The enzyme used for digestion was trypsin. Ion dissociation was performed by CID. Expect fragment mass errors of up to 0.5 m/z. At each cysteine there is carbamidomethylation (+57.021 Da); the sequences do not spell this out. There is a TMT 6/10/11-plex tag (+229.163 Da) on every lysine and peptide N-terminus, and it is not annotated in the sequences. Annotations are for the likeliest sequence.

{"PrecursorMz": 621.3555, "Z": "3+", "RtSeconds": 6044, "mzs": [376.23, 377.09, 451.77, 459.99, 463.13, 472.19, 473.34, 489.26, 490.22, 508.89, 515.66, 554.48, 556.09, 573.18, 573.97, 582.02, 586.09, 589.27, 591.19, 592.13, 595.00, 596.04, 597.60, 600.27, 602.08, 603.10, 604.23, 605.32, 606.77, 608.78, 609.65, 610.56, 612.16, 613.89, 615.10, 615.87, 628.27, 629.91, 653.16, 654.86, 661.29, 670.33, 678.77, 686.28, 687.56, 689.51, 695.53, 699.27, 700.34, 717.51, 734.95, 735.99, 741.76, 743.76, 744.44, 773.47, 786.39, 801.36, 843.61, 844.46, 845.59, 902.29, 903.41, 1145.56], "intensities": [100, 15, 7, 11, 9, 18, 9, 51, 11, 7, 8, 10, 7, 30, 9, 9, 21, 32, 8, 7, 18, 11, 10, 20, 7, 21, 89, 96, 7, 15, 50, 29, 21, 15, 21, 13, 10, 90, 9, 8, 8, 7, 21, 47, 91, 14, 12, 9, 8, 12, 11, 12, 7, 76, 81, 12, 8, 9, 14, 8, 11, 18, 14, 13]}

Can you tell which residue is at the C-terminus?
Lysine, i.e. K.

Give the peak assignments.
376.23 → y1 +K
489.26 → y2 +L
604.23 → y3 +D
589.27 → y8++
472.19 → b2 +LE
686.28 → b4 +TI
773.47 → b5 +S
902.29 → b6 +E
451.77 → b6++
1145.56 → b8 +DQ
629.91 → b9++ +L
687.56 → b10++ +D
743.76 → b11++ +L
734.95 → b11-H2O++
573.18 → b3 or b8++
377.09 → y1 isotope
490.22 → y2 isotope

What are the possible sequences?
LETISEDQLDLK, 99%

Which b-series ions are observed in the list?
b2, b4, b5, b6, b8, b9, b10 and b11.